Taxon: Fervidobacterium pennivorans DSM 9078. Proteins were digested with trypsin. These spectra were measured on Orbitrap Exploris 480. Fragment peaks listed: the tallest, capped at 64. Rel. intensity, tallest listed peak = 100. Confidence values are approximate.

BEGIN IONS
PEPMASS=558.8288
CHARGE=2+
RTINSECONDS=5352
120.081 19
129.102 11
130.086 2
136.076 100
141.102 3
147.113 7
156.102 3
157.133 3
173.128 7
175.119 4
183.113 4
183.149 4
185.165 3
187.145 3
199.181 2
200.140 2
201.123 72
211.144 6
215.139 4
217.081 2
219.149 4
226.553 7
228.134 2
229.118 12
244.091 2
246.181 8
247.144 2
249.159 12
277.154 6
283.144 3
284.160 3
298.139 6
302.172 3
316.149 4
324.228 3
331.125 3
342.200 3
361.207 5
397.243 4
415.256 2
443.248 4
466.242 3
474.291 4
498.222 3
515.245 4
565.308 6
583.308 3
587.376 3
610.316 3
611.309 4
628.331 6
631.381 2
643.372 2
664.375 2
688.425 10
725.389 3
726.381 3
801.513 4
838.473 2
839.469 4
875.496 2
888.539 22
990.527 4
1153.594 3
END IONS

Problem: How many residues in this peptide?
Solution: Residues: 10.

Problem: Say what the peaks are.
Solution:
ion	m/z
y1	147.113
y2	246.181
y3	361.207
y4	474.291
y5	587.376
y6	688.425
y7	801.513
y8	888.539
b2	229.118
b3	316.149
b6	643.372
y1-H2O	129.102
y1-NH3	130.086
b3-H2O	298.139
a2	201.123
SLT-H2O internal	284.160
SLT internal	302.172
LLD internal	342.200
ISLT internal	415.256
TLLD internal	443.248

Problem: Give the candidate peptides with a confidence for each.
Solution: DISLTLLDVK
Certainty: 99%
Probable co-eluting peptide: YLVFYDMINEIKK, 3+, precursor 559.30. Ions: b2 277.154, y5 631.381, y7 875.496, y8 990.527, y9 1153.594